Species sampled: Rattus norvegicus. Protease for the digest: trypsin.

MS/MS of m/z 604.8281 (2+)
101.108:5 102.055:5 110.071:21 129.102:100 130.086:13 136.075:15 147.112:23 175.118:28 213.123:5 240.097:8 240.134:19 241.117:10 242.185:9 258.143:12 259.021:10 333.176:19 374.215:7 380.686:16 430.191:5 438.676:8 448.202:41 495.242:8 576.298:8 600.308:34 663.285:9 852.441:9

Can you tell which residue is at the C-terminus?
K, lysine.

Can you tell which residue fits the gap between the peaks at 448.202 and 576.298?
Observed 128.096, residue mass 128.095, matched to lysine (K).

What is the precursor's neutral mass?
Computed: 1207.642 Da. Method: (m/z − 1.00728) × 2.

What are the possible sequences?
KEVYIKN(deam)GEK - 98%

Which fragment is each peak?
147.112 y1 +K | 333.176 y3 +GE | 448.202 y4 +N(deam) | 576.298 y5 +K | 852.441 y7 +YI | 258.143 b2 +KE | 129.102 y1-H2O | 130.086 y1-NH3 | 430.191 y4-H2O | 240.134 b2-H2O | 241.117 b2-NH3 | 101.108 a1 | 242.185 internal IK | 102.055 imm E | 136.075 imm Y

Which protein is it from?
Complement C2 (Q7TP05), residues 995 to 1004; number of other genes with the same peptide: 1.